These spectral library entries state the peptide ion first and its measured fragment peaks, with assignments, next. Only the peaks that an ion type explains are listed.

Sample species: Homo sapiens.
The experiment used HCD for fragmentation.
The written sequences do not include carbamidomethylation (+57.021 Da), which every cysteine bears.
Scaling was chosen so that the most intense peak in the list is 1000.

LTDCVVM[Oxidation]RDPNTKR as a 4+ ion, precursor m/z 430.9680
(175.119,57) <y1>
(187.144,285) <a2>
(215.139,197) <b2>
(217.082,96) <internal TD>
(276.065,89) <internal DC>
(308.182,318) <y5^2>
(426.464,57) <p-H2O^4>
(464.567,179) <y11^3>
(502.910,760) <y12^3>
(517.264,149) <y8^2>
(534.799,94) <y9-CH4SO^2>
(536.592,1000) <y13^3>
(566.798,351) <y9^2>
(584.333,83) <y10-CH4SO^2>
(616.333,320) <y10^2>
(664.349,71) <y11-CH4SO^2>
(696.349,275) <y11^2>
(753.862,145) <y12^2>
Estimated confidence: confident, 99%

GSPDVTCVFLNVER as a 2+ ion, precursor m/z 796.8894
(120.082,41) <imm. F>
(175.118,192) <y1>
(185.091,50) <internal SP>
(213.087,783) <internal PD>
(304.162,136) <y2>
(312.155,301) <internal PDV>
(357.135,60) <b4>
(403.228,54) <y3>
(413.201,45) <internal PDVT>
(428.213,149) <a5>
(438.195,191) <b5-H2O>
(456.210,188) <b5>
(517.275,261) <y4>
(630.352,253) <y5>
(716.348,83) <y12-NH3^2>
(724.862,417) <y12^2>
(777.423,660) <y6>
(876.490,344) <y7>
(1036.529,554) <y8>
(1137.569,1000) <y9>
(1236.637,192) <y10>
Estimated confidence: confident, 99%